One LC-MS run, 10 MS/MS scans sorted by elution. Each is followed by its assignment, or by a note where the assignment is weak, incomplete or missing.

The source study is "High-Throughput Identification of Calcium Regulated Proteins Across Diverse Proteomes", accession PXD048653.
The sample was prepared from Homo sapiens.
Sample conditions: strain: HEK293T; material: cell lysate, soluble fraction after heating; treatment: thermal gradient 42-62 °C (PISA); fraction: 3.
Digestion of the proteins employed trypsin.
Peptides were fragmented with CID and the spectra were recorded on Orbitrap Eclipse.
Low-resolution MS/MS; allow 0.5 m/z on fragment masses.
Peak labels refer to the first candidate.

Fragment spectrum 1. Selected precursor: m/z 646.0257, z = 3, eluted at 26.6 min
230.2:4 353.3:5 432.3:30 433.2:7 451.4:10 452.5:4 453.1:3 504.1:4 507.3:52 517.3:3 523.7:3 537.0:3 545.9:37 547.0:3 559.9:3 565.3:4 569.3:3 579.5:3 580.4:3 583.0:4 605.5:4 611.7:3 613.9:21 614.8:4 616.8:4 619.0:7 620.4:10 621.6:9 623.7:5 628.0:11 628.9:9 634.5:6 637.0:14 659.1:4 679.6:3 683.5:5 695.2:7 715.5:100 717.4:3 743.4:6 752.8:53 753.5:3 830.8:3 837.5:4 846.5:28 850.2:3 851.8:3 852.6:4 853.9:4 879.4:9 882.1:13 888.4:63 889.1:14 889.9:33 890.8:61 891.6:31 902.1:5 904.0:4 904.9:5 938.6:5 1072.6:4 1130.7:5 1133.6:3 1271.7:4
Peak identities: y1 (451.4), y2 (579.5), y6(2+) (545.9), y8(2+) (659.1), y9(2+) (715.5), b2 (507.3), b3 (620.4), b4 (717.4), b5 (846.5), b9(2+) (679.6), b10(2+) (743.4), y1 isotope (452.5)
Shortlist:
  [+304.2071]-SDIPEPEREQK[+304.2071] 0.99

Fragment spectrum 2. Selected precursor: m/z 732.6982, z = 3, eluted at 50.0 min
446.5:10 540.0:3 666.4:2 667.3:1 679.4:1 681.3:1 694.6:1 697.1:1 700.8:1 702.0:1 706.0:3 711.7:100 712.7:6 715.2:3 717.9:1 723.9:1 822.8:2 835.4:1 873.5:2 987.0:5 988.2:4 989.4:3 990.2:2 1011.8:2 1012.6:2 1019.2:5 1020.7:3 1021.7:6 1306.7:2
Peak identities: y6(2+) (446.5)
Shortlist:
  [+304.2071]-M[+15.9949]TNPAIQNDFSYYRR 0.90

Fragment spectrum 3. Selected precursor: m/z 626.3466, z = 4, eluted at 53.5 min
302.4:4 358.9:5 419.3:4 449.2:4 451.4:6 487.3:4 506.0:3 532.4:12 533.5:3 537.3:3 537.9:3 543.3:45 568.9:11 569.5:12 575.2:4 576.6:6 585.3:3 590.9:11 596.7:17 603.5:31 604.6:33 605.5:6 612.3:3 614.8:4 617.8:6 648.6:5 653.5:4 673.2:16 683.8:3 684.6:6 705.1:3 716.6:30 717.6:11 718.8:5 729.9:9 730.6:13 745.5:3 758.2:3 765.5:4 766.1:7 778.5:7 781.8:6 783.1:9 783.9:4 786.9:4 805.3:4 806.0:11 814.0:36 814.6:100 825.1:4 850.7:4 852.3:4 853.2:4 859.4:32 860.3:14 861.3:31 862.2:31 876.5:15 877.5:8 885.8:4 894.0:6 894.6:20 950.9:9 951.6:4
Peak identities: y10(2+) (568.9), y11(2+) (604.6), y12(2+) (673.2), y13(2+) (729.9), y14(2+) (765.5), y15(2+) (814.0), y15(3+) (543.3), y16(3+) (596.7), y17(2+) (950.9), b1 (419.3), b2 (532.4), b3 (603.5), b4 (716.6), b5 (876.5), b2 isotope (533.5), b4 isotope (717.6), b5 isotope (877.5)
Shortlist:
  [+304.2071]-NLALC[+57.0215]PANHAPLREQGAIPR 0.99

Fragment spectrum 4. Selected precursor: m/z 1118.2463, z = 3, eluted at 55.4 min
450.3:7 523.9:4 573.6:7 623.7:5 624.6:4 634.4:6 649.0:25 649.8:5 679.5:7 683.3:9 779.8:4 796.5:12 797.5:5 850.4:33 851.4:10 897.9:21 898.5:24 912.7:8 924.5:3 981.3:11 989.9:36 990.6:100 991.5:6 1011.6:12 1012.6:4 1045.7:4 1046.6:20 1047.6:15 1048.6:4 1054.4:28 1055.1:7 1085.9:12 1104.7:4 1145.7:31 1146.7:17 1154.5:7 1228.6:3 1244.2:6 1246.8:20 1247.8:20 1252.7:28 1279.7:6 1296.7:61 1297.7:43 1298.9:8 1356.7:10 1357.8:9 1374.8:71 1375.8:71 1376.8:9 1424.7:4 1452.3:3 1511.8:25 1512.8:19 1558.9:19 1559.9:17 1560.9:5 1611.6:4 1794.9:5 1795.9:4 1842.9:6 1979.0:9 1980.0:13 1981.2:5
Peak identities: y4 (796.5), y5 (924.5), y6 (1011.6), y9 (1296.7), y9(2+) (649.0), y10 (1424.7), y11 (1511.8), y14 (1794.9), y14(2+) (897.9), y16 (1979.0), y16(2+) (989.9), y17(2+) (1054.4), y18(2+) (1104.7), y19(2+) (1154.5), b3 (634.4), b5 (850.4), b7 (1046.6), b7(2+) (523.9), b8 (1145.7), b9 (1246.8), b10 (1374.8), b12 (1558.9), y16-H2O(2+) (981.3), b9-H2O (1228.6), b10-H2O (1356.7), b15-H2O(2+) (912.7), y4 isotope (797.5), b5 isotope (851.4), y6 isotope (1012.6), b7 isotope (1047.6), b8 isotope (1146.7), y9 isotope (1297.7), b10 isotope (1375.8), y11 isotope (1512.8), b12 isotope (1559.9), y14 isotope (1795.9), y16 isotope (1980.0)
Shortlist:
  [+304.2071]-TEVSEPVVTQPSPSVSQPSTSQSEEK[+304.2071] 0.99

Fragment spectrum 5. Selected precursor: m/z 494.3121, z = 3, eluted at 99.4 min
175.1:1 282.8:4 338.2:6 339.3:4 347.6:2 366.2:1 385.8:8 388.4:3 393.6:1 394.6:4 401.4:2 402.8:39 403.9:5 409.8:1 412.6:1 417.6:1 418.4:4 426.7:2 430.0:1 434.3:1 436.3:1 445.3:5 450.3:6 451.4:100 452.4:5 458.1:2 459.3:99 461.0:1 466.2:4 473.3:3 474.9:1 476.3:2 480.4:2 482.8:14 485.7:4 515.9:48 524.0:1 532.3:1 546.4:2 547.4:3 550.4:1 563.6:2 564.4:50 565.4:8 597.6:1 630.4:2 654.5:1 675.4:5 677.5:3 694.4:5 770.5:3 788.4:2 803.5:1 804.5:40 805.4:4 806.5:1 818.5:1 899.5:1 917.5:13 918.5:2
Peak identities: y1 (451.4), y2 (564.4), y2(2+) (282.8), y3 (677.5), b1 (418.4), b3 (675.4), b4 (804.5), b4(2+) (402.8), b5 (917.5), b5(2+) (459.3), b6(2+) (515.9), y2-NH3 (547.4), b5-H2O(2+) (450.3), y1 isotope (452.4), y2 isotope (565.4), b4 isotope (805.4), b5 isotope (918.5)
Shortlist:
  [+304.2071]-LQEEIIK[+304.2071] 0.50
  [+304.2071]-LEQELLK[+304.2071] 0.30
  [+304.2071]-ELQELLK[+304.2071] 0.05

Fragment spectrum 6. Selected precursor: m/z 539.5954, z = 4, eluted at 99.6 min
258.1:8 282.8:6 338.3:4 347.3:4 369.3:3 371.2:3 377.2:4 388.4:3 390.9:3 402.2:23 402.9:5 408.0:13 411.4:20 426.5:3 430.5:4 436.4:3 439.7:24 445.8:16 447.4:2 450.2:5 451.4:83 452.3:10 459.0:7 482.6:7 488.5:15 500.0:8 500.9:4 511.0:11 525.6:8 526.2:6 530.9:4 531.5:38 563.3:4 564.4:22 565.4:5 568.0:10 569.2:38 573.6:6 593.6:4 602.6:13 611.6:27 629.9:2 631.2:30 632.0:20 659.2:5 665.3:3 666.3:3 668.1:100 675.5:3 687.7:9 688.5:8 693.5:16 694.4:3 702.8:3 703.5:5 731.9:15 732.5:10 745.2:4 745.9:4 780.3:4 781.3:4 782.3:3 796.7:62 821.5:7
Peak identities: y1 (451.4), y2 (564.4), y3 (693.5), y4 (821.5), y4(2+) (411.4), b4(2+) (511.0), b5(2+) (568.0), b6(2+) (611.6), b7(2+) (668.1), b8(2+) (731.9), b9(2+) (796.7), y3-H2O (675.5), b6-H2O(2+) (602.6), y1 isotope (452.3), y2 isotope (565.4), y3 isotope (694.4)
Shortlist:
  [+304.2071]-K[+304.2071]LGINSLQELK[+304.2071] 0.99

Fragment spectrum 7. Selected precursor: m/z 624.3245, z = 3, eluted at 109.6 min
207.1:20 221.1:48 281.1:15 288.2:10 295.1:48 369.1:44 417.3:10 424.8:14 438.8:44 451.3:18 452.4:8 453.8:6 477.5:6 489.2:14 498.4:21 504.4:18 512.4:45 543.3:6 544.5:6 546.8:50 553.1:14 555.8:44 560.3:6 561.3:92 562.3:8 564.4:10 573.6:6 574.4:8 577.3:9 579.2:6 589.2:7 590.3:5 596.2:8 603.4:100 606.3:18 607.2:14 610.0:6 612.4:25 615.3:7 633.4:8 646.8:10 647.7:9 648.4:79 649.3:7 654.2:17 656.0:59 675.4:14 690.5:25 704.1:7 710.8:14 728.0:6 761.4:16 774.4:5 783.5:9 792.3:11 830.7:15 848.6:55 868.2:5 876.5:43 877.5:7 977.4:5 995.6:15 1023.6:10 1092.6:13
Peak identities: y2 (288.2), y3 (417.3), y5 (561.3), y6 (648.4), y7 (761.4), y8 (848.6), y8(2+) (424.8), y9 (995.6), y9(2+) (498.4), b3 (633.4), b4 (690.5), b5 (876.5), b5(2+) (438.8), b6 (1023.6), b6(2+) (512.4), b7(2+) (555.8), b8(2+) (612.4), b9(2+) (656.0), b11(2+) (728.0), y5-H2O (543.3), b3-H2O (615.3), b7-H2O (1092.6), b7-H2O(2+) (546.8), b8-H2O(2+) (603.4), b12-H2O(2+) (783.5), y4 or b2 (504.4), b10-H2O(2+) or y12-H2O(2+) (675.4), y5 isotope (562.3), y6 isotope (649.3), b5 isotope (877.5)
Shortlist:
  [+304.2071]-AQEGWFSLSGSELR 0.99

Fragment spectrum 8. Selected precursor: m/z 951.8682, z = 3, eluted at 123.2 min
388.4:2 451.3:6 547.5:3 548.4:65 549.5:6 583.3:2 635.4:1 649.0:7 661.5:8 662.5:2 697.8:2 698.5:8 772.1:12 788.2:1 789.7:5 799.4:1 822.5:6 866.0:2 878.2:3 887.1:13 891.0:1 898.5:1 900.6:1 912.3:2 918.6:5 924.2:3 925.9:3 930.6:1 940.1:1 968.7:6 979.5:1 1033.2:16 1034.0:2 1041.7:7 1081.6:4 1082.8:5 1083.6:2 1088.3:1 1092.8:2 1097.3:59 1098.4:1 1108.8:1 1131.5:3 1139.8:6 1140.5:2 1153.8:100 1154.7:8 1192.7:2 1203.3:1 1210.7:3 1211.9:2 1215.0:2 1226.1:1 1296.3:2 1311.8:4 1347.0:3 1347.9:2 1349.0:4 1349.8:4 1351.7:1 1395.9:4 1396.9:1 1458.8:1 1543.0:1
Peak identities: y1 (451.3), y2 (548.4), y3 (661.5), y4 (789.7), y5 (918.6), y6 (1081.6), y7 (1210.7), y8 (1311.8), y9 (1458.8), b6(2+) (649.0), b7 (1395.9), b7(2+) (698.5), b8(2+) (772.1), b10(2+) (887.1), b11(2+) (968.7), b12(2+) (1033.2), b13(2+) (1097.3), b14(2+) (1153.8), b10-H2O(2+) (878.2), y2 isotope (549.5), y3 isotope (662.5), y7 isotope (1211.9), b7 isotope (1396.9)
Shortlist:
  [+304.2071]-K[+304.2071]LEEGMVFTEYEQIPK[+304.2071] 0.99

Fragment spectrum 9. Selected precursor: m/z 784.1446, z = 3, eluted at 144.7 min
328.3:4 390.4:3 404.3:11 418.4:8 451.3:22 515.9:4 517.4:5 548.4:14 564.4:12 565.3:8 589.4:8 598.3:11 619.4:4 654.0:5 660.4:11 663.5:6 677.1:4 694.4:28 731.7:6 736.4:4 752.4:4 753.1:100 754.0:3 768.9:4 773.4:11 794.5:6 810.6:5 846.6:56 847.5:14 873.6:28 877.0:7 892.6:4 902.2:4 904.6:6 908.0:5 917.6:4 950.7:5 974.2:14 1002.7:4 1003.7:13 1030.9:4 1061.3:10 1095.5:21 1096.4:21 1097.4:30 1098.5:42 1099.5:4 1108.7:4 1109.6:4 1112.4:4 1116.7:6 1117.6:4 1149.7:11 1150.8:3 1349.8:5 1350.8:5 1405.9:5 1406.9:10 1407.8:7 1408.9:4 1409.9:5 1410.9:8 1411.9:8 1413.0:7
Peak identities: y1 (451.3), y2 (598.3), y3(2+) (515.9), y4(2+) (589.4), y5(2+) (654.0), y7(2+) (753.1), y8(2+) (810.6), y10(2+) (917.6), y11(2+) (974.2), b1 (404.3), b2 (517.4), b4 (731.7), b5 (846.6), b10(2+) (877.0), b11(2+) (950.7), b5 isotope (847.5)
Shortlist:
  [+304.2071]-VLTIDPTEFK[+304.2071]FK[+304.2071] 0.99

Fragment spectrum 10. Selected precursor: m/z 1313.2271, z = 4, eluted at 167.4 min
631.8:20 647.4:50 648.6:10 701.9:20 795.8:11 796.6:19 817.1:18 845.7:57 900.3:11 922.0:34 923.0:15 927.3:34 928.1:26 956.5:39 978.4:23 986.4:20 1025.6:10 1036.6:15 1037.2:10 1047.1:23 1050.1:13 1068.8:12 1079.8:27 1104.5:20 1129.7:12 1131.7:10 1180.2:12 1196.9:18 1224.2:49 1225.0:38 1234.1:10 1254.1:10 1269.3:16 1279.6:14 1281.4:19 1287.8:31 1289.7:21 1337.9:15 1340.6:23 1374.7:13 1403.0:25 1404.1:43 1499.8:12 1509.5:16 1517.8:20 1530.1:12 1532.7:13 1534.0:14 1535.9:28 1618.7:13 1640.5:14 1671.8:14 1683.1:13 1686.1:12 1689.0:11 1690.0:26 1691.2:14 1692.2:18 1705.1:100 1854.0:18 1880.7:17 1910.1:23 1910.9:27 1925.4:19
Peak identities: y3 (647.4), y4 (1079.8), y7 (1403.0), y9(2+) (817.1), y11(2+) (922.0), y12(2+) (986.4), b9 (1690.0), b9(2+) (845.7), b10(2+) (927.3), b11 (1910.1), b13(2+) (1068.8), b17(2+) (1289.7), b21(2+) (1532.7), b23(2+) (1640.5), y3 isotope (648.6), b9 isotope (1691.2)
Shortlist:
  [+304.2071]-K[+304.2071]YYPTAEEVYGPEVETIVQEEDTQPLTEPIIK[+304.2071]PVK[+304.2071] 0.90